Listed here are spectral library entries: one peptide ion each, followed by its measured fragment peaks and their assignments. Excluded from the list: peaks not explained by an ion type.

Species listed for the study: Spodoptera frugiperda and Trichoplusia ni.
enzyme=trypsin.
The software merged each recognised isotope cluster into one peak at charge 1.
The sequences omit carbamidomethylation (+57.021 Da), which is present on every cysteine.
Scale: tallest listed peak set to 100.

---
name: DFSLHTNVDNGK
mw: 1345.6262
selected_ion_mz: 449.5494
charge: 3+
msms:
- [120.081, 49, "imm. F"]
- [129.103, 16, "y1-H2O"]
- [130.086, 7, "y1-NH3"]
- [147.113, 11, "y1"]
- [204.135, 10, "y2"]
- [235.108, 100, "a2"]
- [251.151, 8, "int. LH"]
- [263.103, 6, "b2"]
- [301.153, 5, "y3-NH3"]
- [318.177, 17, "y3"]
- [320.172, 8, "int. SLH-H2O"]
- [338.183, 15, "int. SLH"]
- [433.207, 12, "y4"]
- [646.316, 12, "y6"]
- [747.364, 37, "y7"]
- [866.409, 42, "y8-H2O"]
- [884.421, 53, "y8"]
- [1066.528, 8, "y10-H2O"]
- [1084.538, 24, "y10"]
Est. probability: 99%

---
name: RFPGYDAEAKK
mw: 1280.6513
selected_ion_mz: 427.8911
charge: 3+
msms:
- [129.103, 22, "y1-H2O"]
- [130.087, 3, "y1-NH3"]
- [136.076, 57, "imm. Y"]
- [147.113, 5, "y1"]
- [159.077, 4, "int. DA-CO"]
- [187.071, 3, "int. DA"]
- [200.140, 9, "int. AK"]
- [201.088, 3, "int. AE"]
- [229.142, 2, "y4-H2O 2+"]
- [257.198, 2, "y2-H2O"]
- [275.208, 9, "y2"]
- [276.182, 6, "a2"]
- [279.099, 3, "int. YD"]
- [287.150, 2, "b2-NH3"]
- [304.177, 27, "b2"]
- [316.114, 6, "int. DAE"]
- [346.245, 15, "y3"]
- [387.150, 3, "int. DAEA"]
- [430.257, 11, "a4"]
- [433.172, 6, "int. PGYD"]
- [457.277, 6, "y4-H2O"]
- [458.251, 100, "b4"]
- [475.288, 15, "y4"]
- [546.325, 30, "y5"]
- [593.320, 18, "a5"]
- [621.315, 21, "b5"]
- [643.337, 5, "y6-H2O"]
- [661.353, 32, "y6"]
- [736.342, 33, "b6"]
- [807.381, 5, "b7"]
- [824.419, 4, "y7"]
- [881.433, 3, "y8"]
- [936.423, 2, "b8"]
Est. probability: 99%

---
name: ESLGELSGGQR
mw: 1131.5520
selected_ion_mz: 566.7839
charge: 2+
msms:
- [175.119, 4, "y1"]
- [187.071, 11, "int. GE"]
- [189.087, 4, "a2"]
- [199.072, 11, "b2-H2O"]
- [217.081, 7, "b2"]
- [300.156, 14, "int. LGE"]
- [312.156, 14, "b3-H2O"]
- [369.177, 10, "b4-H2O"]
- [387.186, 4, "b4"]
- [417.219, 17, "y4"]
- [504.254, 62, "y5"]
- [617.336, 61, "y6"]
- [746.378, 22, "y7"]
- [785.398, 4, "y8-H2O"]
- [803.403, 100, "y8"]
- [916.484, 11, "y9"]
Est. probability: 99%